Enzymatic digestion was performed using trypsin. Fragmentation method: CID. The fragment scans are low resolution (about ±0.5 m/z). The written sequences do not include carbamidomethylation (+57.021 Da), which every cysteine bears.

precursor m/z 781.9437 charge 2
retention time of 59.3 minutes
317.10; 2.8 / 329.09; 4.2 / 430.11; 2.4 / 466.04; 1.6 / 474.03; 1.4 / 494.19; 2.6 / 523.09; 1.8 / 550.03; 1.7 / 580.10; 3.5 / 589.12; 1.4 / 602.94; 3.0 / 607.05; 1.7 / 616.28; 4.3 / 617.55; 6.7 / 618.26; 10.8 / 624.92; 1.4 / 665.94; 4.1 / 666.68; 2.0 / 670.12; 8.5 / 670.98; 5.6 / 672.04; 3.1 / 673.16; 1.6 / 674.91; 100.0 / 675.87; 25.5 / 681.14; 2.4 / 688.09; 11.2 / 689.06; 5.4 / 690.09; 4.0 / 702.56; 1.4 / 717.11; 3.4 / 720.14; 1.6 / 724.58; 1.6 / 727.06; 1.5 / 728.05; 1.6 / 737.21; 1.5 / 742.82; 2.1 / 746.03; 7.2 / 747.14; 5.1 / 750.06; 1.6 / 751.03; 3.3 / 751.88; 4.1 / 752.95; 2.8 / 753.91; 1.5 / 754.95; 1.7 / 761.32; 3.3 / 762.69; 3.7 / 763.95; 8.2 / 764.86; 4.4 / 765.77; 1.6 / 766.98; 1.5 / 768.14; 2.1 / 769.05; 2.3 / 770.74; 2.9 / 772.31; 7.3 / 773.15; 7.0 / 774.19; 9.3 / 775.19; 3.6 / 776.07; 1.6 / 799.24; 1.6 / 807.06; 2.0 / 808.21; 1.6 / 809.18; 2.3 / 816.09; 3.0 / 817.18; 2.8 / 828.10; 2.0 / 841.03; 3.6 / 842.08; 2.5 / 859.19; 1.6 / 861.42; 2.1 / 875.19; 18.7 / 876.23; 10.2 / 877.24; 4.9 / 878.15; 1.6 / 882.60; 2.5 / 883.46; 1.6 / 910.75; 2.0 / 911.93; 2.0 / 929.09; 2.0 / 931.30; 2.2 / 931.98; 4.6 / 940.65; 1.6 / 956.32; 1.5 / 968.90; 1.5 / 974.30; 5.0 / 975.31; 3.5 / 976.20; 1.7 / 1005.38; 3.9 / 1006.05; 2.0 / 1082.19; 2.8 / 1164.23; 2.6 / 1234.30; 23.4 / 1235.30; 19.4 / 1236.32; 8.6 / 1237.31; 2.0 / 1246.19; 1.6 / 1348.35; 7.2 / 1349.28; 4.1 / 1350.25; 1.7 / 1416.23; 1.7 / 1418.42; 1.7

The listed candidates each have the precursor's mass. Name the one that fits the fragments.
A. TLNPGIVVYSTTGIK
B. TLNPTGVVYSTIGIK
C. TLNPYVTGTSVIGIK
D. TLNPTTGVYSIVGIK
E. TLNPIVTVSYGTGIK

TLNPYVTGTSVIGIK (C).

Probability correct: 99%
Fragment ions:
317.10,y3
329.09,b3
430.11,y4
616.28,y6
618.26,y12^2+
670.12,b6-H2O
674.91,y13^2+
688.09,b6
689.06,b6 isotope
717.11,y7
774.19,y8
775.19,y8 isotope
875.19,y9
876.23,y9 isotope
974.30,y10
975.31,y10 isotope
1234.30,y12
1235.30,y12 isotope
1348.35,y13
1349.28,y13 isotope